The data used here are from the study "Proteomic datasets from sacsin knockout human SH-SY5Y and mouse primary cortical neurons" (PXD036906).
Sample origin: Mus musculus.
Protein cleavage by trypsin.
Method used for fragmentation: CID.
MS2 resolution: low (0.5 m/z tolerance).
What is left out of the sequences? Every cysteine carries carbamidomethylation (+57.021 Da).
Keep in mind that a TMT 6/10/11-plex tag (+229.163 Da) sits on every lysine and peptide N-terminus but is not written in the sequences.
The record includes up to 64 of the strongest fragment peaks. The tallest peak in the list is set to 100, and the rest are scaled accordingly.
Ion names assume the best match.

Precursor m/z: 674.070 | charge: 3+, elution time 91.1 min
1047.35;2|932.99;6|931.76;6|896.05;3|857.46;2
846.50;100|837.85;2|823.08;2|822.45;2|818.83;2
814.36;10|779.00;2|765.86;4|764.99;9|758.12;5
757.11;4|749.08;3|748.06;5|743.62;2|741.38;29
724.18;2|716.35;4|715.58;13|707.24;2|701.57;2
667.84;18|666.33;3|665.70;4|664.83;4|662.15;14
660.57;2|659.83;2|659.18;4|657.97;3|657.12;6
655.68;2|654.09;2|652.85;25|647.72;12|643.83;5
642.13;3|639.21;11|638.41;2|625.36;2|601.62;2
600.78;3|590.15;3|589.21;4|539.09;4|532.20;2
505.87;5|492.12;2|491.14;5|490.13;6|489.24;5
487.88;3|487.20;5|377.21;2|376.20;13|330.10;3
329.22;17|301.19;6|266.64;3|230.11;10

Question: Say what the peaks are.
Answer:
- y1 +K, 376.20
- y11(2+), 741.38
- y13(2+) +PI, 846.50
- b1 +V, 329.22
- b13(2+), 823.08
- a1, 301.19
- b13-H2O(2+) or b13-NH3(2+), 814.36
- y1 13C, 377.21

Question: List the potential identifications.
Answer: VPIPAPNEVLNDRK
Confidence: 99%
Lower-ranked matches: none found